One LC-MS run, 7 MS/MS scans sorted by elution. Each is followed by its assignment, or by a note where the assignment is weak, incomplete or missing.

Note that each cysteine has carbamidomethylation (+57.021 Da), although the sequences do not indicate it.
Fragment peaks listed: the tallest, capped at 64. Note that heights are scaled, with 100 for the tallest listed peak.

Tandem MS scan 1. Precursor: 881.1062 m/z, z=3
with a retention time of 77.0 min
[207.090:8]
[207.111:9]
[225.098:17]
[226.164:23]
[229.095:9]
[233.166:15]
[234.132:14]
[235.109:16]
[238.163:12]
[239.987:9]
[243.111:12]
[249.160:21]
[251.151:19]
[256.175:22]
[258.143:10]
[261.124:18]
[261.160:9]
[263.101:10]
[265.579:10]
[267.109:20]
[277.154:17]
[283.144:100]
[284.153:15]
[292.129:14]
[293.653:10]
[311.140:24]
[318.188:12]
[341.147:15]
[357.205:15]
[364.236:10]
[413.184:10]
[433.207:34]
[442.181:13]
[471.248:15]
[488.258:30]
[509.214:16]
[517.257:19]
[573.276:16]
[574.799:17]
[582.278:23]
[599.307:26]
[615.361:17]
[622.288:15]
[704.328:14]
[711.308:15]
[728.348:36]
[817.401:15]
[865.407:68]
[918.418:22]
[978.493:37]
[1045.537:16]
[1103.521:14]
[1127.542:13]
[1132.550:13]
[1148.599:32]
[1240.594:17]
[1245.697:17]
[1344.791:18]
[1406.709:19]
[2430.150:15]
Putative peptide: FYQNNK[+8.0142]DFIDSLGLLHEQNMAK[+8.0142] (prob. 90%)
PTMs: a heavy SILAC label on K6 and a heavy SILAC label on K22
Observed mass: 2640.297 Da
Order not fixed by the main ion series: F1-Y2, Q3-D7, F8-L12, G13-L14, A21-K22
Peak labels:
[207.090:8] "unknown"
[207.111:9] "unknown"
[225.098:17] "unknown"
[226.164:23] "y2"
[229.095:9] "int. NN"
[233.166:15] "int. FI-CO"
[234.132:14] "unknown"
[235.109:16] "int. DF-CO"
[238.163:12] "unknown"
[239.987:9] "unknown"
[243.111:12] "int. QN"
[249.160:21] "unknown"
[251.151:19] "int. LH"
[256.175:22] "unknown"
[258.143:10] "int. SLG"
[261.124:18] "unknown"
[261.160:9] "int. FI"
[263.101:10] "int. DF"
[265.579:10] "unknown"
[267.109:20] "int. HE"
[277.154:17] "unknown"
[283.144:100] "a2"
[284.153:15] "unknown"
[292.129:14] "int. YQ"
[293.653:10] "unknown"
[311.140:24] "b2"
[318.188:12] "unknown"
[341.147:15] "unknown"
[357.205:15] "y3"
[364.236:10] "int. LLH"
[413.184:10] "unknown"
[433.207:34] "y7^2+"
[442.181:13] "unknown"
[471.248:15] "y4"
[488.258:30] "unknown"
[509.214:16] "int. HEQN"
[517.257:19] "unknown"
[573.276:16] "unknown"
[574.799:17] "y10^2+"
[582.278:23] "y5-NH3"
[599.307:26] "y5"
[615.361:17] "unknown"
[622.288:15] "unknown"
[704.328:14] "unknown"
[711.308:15] "unknown"
[728.348:36] "y6"
[817.401:15] "unknown"
[865.407:68] "y7"
[918.418:22] "b7"
[978.493:37] "y8"
[1045.537:16] "unknown"
[1103.521:14] "unknown"
[1127.542:13] "unknown"
[1132.550:13] "unknown"
[1148.599:32] "y10"
[1240.594:17] "unknown"
[1245.697:17] "unknown"
[1344.791:18] "unknown"
[1406.709:19] "unknown"
[2430.150:15] "unknown"

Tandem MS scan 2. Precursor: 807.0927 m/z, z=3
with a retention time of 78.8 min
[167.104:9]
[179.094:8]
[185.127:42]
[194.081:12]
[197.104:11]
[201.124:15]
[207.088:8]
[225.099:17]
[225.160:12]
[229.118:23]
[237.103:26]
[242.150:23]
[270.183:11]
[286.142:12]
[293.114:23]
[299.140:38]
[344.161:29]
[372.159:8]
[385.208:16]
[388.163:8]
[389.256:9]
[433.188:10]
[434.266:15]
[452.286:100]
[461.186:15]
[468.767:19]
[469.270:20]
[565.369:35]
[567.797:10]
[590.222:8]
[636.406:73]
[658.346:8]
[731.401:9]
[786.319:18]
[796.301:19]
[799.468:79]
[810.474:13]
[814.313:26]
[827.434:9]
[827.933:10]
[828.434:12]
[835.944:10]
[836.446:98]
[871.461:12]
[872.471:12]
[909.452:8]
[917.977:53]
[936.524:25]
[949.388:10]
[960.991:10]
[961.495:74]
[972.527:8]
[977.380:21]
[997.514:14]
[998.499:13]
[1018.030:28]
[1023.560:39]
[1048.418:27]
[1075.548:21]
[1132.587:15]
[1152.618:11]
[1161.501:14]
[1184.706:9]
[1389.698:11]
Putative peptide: GVLDLSYGPGPSLR[+10.0083]PQNVTSWR[+10.0083] (prob. 90%)
PTMs: a heavy SILAC label on R14 and a heavy SILAC label on R22
Observed mass: 2418.256 Da
Order not fixed by the main ion series: G1-L3, G8-R14, P15-W21
Peak labels:
[167.104:9] "unknown"
[179.094:8] "unknown"
[185.127:42] "y1"
[194.081:12] "unknown"
[197.104:11] "unknown"
[201.124:15] "unknown"
[207.088:8] "unknown"
[225.099:17] "unknown"
[225.160:12] "unknown"
[229.118:23] "unknown"
[237.103:26] "unknown"
[242.150:23] "unknown"
[270.183:11] "b3"
[286.142:12] "unknown"
[293.114:23] "unknown"
[299.140:38] "unknown"
[344.161:29] "unknown"
[372.159:8] "unknown"
[385.208:16] "b4"
[388.163:8] "unknown"
[389.256:9] "unknown"
[433.188:10] "unknown"
[434.266:15] "unknown"
[452.286:100] "unknown"
[461.186:15] "unknown"
[468.767:19] "unknown"
[469.270:20] "unknown"
[565.369:35] "unknown"
[567.797:10] "unknown"
[590.222:8] "unknown"
[636.406:73] "unknown"
[658.346:8] "unknown"
[731.401:9] "unknown"
[786.319:18] "unknown"
[796.301:19] "unknown"
[799.468:79] "unknown"
[810.474:13] "unknown"
[814.313:26] "unknown"
[827.434:9] "y15-H2O^2+"
[827.933:10] "y15-NH3^2+"
[828.434:12] "y15-NH3^2+ M+1"
[835.944:10] "unknown"
[836.446:98] "y15^2+"
[871.461:12] "unknown"
[872.471:12] "unknown"
[909.452:8] "unknown"
[917.977:53] "y16^2+"
[936.524:25] "unknown"
[949.388:10] "unknown"
[960.991:10] "unknown"
[961.495:74] "y17^2+"
[972.527:8] "unknown"
[977.380:21] "unknown"
[997.514:14] "y8"
[998.499:13] "unknown"
[1018.030:28] "y18^2+"
[1023.560:39] "unknown"
[1048.418:27] "unknown"
[1075.548:21] "y19^2+"
[1132.587:15] "unknown"
[1152.618:11] "unknown"
[1161.501:14] "unknown"
[1184.706:9] "unknown"
[1389.698:11] "unknown"

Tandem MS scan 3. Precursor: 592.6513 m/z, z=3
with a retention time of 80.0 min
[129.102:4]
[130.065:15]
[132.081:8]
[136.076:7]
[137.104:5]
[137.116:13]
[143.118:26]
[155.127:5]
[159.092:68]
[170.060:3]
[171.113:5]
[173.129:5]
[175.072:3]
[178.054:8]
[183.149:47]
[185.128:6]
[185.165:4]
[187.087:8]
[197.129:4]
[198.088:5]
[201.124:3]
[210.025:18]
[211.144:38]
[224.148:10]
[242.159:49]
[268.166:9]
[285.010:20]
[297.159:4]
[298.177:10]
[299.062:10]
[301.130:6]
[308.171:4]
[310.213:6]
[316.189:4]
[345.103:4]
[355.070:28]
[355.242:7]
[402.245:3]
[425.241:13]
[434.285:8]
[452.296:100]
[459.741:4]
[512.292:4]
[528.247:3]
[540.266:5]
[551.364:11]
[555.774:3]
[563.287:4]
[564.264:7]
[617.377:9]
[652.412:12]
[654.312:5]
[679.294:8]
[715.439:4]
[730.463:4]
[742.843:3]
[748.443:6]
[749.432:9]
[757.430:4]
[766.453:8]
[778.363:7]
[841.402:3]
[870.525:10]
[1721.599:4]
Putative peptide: GLPLVDDGGWNTVPISK[+8.0142] (prob. 99%)
PTMs: a heavy SILAC label on K17
Observed mass: 1774.932 Da
Order not fixed by the main ion series: G1-L2, L4-W10
Peak labels:
[129.102:4] "unknown"
[130.065:15] "unknown"
[132.081:8] "unknown"
[136.076:7] "unknown"
[137.104:5] "unknown"
[137.116:13] "y1-H2O"
[143.118:26] "a2"
[155.127:5] "y1"
[159.092:68] "Imm-W"
[170.060:3] "unknown"
[171.113:5] "b2"
[173.129:5] "int. TV-CO"
[175.072:3] "unknown"
[178.054:8] "unknown"
[183.149:47] "int. LP-CO"
[185.128:6] "unknown"
[185.165:4] "unknown"
[187.087:8] "unknown"
[197.129:4] "int. VP"
[198.088:5] "unknown"
[201.124:3] "int. TV"
[210.025:18] "unknown"
[211.144:38] "int. LP"
[224.148:10] "y2-H2O"
[242.159:49] "y2"
[268.166:9] "b3"
[285.010:20] "unknown"
[297.159:4] "unknown"
[298.177:10] "int. TVP"
[299.062:10] "unknown"
[301.130:6] "int. WN"
[308.171:4] "unknown"
[310.213:6] "int. PLV"
[316.189:4] "unknown"
[345.103:4] "int. DDGG"
[355.070:28] "unknown"
[355.242:7] "y3"
[402.245:3] "unknown"
[425.241:13] "int. PLVD"
[434.285:8] "y4-H2O"
[452.296:100] "y4"
[459.741:4] "unknown"
[512.292:4] "unknown"
[528.247:3] "unknown"
[540.266:5] "int. PLVDD"
[551.364:11] "y5"
[555.774:3] "unknown"
[563.287:4] "unknown"
[564.264:7] "unknown"
[617.377:9] "unknown"
[652.412:12] "y6"
[654.312:5] "unknown"
[679.294:8] "unknown"
[715.439:4] "unknown"
[730.463:4] "unknown"
[742.843:3] "unknown"
[748.443:6] "y7-H2O"
[749.432:9] "y7-NH3"
[757.430:4] "unknown"
[766.453:8] "y7"
[778.363:7] "unknown"
[841.402:3] "unknown"
[870.525:10] "unknown"
[1721.599:4] "unknown"

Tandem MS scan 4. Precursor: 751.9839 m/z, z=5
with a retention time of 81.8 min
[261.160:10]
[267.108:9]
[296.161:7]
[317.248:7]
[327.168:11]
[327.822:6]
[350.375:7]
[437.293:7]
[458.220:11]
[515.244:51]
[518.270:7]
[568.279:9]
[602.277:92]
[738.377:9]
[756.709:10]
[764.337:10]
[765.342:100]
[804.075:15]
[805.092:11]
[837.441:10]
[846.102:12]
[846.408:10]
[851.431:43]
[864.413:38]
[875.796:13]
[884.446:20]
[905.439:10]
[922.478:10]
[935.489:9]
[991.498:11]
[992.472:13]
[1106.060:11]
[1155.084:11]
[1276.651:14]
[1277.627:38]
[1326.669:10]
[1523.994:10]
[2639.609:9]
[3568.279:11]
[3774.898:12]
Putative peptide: AATTVEHLAIQCHWSQR[+10.0083]PAVIGDVLQVYSGSEGR[+10.0083] (prob. 60%)
Observed mass: 3754.883 Da
Peak labels:
[261.160:10] "unknown"
[267.108:9] "int. EH"
[296.161:7] "unknown"
[317.248:7] "unknown"
[327.168:11] "b4-H2O"
[327.822:6] "unknown"
[350.375:7] "unknown"
[437.293:7] "unknown"
[458.220:11] "y4"
[515.244:51] "y5"
[518.270:7] "unknown"
[568.279:9] "unknown"
[602.277:92] "y6"
[738.377:9] "unknown"
[756.709:10] "unknown"
[764.337:10] "unknown"
[765.342:100] "y7"
[804.075:15] "unknown"
[805.092:11] "unknown"
[837.441:10] "unknown"
[846.102:12] "unknown"
[846.408:10] "y8-H2O"
[851.431:43] "b23^3+"
[864.413:38] "y8"
[875.796:13] "unknown"
[884.446:20] "b24^3+"
[905.439:10] "unknown"
[922.478:10] "unknown"
[935.489:9] "unknown"
[991.498:11] "b17-H2O^2+"
[992.472:13] "y9"
[1106.060:11] "unknown"
[1155.084:11] "unknown"
[1276.651:14] "b23^2+"
[1277.627:38] "b12-H2O"
[1326.669:10] "unknown"
[1523.994:10] "unknown"
[2639.609:9] "unknown"
[3568.279:11] "unknown"
[3774.898:12] "unknown"

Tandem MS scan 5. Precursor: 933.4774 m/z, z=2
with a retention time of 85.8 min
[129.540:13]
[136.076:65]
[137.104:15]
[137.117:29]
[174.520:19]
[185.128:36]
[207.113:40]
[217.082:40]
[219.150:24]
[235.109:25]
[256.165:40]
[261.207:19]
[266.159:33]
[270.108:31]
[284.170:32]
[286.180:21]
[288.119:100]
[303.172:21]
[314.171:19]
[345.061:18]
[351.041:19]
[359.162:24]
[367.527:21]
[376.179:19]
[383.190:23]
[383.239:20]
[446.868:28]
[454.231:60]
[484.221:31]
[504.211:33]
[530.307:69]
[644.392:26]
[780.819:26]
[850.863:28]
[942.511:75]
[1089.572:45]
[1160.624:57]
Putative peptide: AYSEALAAFGNGALFVEK[+8.0142] (prob. 90%)
PTMs: a heavy SILAC label on K18
Observed mass: 1864.940 Da
Order not fixed by the main ion series: A1-Y2, S3-A7, G10-L14, E17-K18
Peak labels:
[129.540:13] "unknown"
[136.076:65] "Imm-Y"
[137.104:15] "unknown"
[137.117:29] "y1-H2O"
[174.520:19] "unknown"
[185.128:36] "unknown"
[207.113:40] "a2"
[217.082:40] "unknown"
[219.150:24] "unknown"
[235.109:25] "b2"
[256.165:40] "int. ALA"
[261.207:19] "unknown"
[266.159:33] "y2-H2O"
[270.108:31] "int. SEA-H2O"
[284.170:32] "y2"
[286.180:21] "unknown"
[288.119:100] "int. SEA"
[303.172:21] "unknown"
[314.171:19] "int. EAL"
[345.061:18] "unknown"
[351.041:19] "unknown"
[359.162:24] "unknown"
[367.527:21] "unknown"
[376.179:19] "unknown"
[383.190:23] "unknown"
[383.239:20] "y3"
[446.868:28] "unknown"
[454.231:60] "unknown"
[484.221:31] "unknown"
[504.211:33] "b5-H2O"
[530.307:69] "y4"
[644.392:26] "unknown"
[780.819:26] "unknown"
[850.863:28] "unknown"
[942.511:75] "y9"
[1089.572:45] "y10"
[1160.624:57] "y11"

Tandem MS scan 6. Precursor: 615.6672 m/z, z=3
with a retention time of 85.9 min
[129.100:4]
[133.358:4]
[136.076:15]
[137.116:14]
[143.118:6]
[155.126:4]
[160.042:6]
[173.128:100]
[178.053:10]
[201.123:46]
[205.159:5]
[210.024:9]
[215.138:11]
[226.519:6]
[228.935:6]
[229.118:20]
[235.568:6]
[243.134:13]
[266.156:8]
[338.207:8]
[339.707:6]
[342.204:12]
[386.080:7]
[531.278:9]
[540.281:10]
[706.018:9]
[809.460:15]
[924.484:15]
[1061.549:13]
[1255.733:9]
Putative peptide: SLVEIIEHGLVDEQQK[+8.0142] (prob. 90%)
PTMs: a heavy SILAC label on K16
Observed mass: 1843.980 Da
Order not fixed by the main ion series: S1-L2, V3-E7, G9-D12, E13-Q15
Peak labels:
[129.100:4] "unknown"
[133.358:4] "unknown"
[136.076:15] "unknown"
[137.116:14] "y1-H2O"
[143.118:6] "unknown"
[155.126:4] "y1"
[160.042:6] "unknown"
[173.128:100] "a2"
[178.053:10] "unknown"
[201.123:46] "b2"
[205.159:5] "unknown"
[210.024:9] "unknown"
[215.138:11] "int. EI-CO"
[226.519:6] "unknown"
[228.935:6] "unknown"
[229.118:20] "int. VE"
[235.568:6] "unknown"
[243.134:13] "int. EI"
[266.156:8] "y2-NH3"
[338.207:8] "unknown"
[339.707:6] "unknown"
[342.204:12] "int. LVE"
[386.080:7] "unknown"
[531.278:9] "y9^2+"
[540.281:10] "y4"
[706.018:9] "unknown"
[809.460:15] "unknown"
[924.484:15] "y8"
[1061.549:13] "y9"
[1255.733:9] "unknown"

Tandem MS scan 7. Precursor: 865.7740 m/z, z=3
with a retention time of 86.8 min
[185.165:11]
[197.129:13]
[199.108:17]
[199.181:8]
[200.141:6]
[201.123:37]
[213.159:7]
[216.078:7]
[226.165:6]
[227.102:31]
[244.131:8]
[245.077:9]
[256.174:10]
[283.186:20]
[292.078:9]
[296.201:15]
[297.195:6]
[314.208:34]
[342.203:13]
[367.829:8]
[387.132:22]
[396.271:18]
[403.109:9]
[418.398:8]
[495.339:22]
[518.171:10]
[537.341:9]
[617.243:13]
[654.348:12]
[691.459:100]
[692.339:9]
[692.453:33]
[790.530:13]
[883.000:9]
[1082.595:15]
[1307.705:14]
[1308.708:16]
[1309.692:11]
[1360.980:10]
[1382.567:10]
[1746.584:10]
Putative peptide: SILIDESTQATEPECMVPVVLGAK[+8.0142] (prob. 90%)
PTMs: a heavy SILAC label on K24
Observed mass: 2594.300 Da
Order not fixed by the main ion series: S1-I2, I4-E12, P13-M16, P18-V19, A23-K24
Peak labels:
[185.165:11] "int. VL-CO"
[197.129:13] "int. VP"
[199.108:17] "int. EP-CO"
[199.181:8] "unknown"
[200.141:6] "unknown"
[201.123:37] "b2"
[213.159:7] "int. VL"
[216.078:7] "unknown"
[226.165:6] "y2"
[227.102:31] "int. EP"
[244.131:8] "unknown"
[245.077:9] "int. DE"
[256.174:10] "unknown"
[283.186:20] "y3"
[292.078:9] "int. CM"
[296.201:15] "b3-H2O"
[297.195:6] "unknown"
[314.208:34] "b3"
[342.203:13] "int. LID"
[367.829:8] "unknown"
[387.132:22] "int. PEC"
[396.271:18] "y4"
[403.109:9] "unknown"
[418.398:8] "unknown"
[495.339:22] "y5"
[518.171:10] "int. PECM"
[537.341:9] "int. PVVLGA"
[617.243:13] "int. PECMV"
[654.348:12] "y12^2+"
[691.459:100] "y7"
[692.339:9] "unknown"
[692.453:33] "unknown"
[790.530:13] "y8"
[883.000:9] "unknown"
[1082.595:15] "unknown"
[1307.705:14] "y12"
[1308.708:16] "y12 M+1"
[1309.692:11] "unknown"
[1360.980:10] "unknown"
[1382.567:10] "unknown"
[1746.584:10] "unknown"

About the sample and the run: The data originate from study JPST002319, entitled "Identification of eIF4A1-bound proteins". The sample material stems from Homo sapiens. The sample: strain: HEK293; material: cells; extract: streptavidin pulldown; silac mix: light naive cells vs heavy SBP-tagged eIF4A1-expressing cells. The protein sample was treated with trypsin for digestion. Acquired on Q Exactive.